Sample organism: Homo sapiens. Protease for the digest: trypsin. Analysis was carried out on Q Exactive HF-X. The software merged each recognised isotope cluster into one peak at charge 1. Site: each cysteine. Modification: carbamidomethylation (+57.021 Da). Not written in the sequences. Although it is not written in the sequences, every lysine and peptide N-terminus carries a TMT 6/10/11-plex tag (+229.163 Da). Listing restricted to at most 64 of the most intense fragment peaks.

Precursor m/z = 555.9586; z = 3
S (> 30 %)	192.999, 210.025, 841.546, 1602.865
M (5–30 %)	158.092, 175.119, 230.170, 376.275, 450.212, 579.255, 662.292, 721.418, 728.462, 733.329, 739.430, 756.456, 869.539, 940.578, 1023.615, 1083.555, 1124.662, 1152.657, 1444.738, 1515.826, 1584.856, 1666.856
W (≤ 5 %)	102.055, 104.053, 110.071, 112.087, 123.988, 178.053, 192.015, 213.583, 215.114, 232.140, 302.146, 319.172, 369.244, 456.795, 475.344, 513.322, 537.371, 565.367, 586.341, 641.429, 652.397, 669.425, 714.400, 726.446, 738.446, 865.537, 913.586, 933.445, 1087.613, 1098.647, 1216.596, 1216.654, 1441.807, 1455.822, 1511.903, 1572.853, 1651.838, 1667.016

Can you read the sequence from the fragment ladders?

The precursor ion (m/z 555.9586, charge 3+) has a neutral mass of 1664.854 Da.

Reading the y ions from the C-terminus, with water plus a proton (19.018) as the start:
y1 175.119: +156.101 = R
y2 232.140: +57.021 = G
y3 319.172: +87.032 = S
y4 450.212: +131.040 = M
y5 579.255: +129.043 = E
Gap between the last y ion and the whole peptide (MH+): 1086.61 = an open gap

b series, read from the N-terminus, starting from a proton (1.007):
b? 669.425: +668.418 = an open gap
b? 756.456: +87.031 = S
b? 869.539: +113.083 = L/I
b? 940.578: +71.039 = A
b? 1087.613: +147.035 = M(+15.99)
b? 1216.654: +129.041 = E

The steps fix <668.418>SLAM[Oxidation]EMSGR, where a mass stands for residues that they leave open. Leu and Ile weigh the same, so both are written L.

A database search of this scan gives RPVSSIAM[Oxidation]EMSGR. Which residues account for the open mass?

- [TMT6plex]-RPVS: calculated 668.417, observed 668.418
The whole peptide comes to 1664.854 Da, against 1664.854 measured.

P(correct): 99%
Assignments: 102.055 imm E, 104.053 imm M, 112.087 imm R-NH3, 158.092 y1-NH3, 175.119 y1, 215.114 y2-NH3, 230.170 intact tag, 232.140 y2, 302.146 y3-NH3, 319.172 y3, 450.212 y4, 565.367 b3-NH3, 579.255 y5, 641.429 a4, 652.397 b4-NH3, 662.292 y6-CH4SO, 669.425 b4, 728.462 a5, 733.329 y7-CH4SO, 738.446 b5-H2O, 739.430 b5-NH3, 756.456 b5, 841.546 a6, 869.539 b6, 933.445 y9-CH4SO, 940.578 b7, 1023.615 b8-CH4SO, 1087.613 b8, 1152.657 b9-CH4SO, 1216.596 y12-CH4SO, 1216.654 b9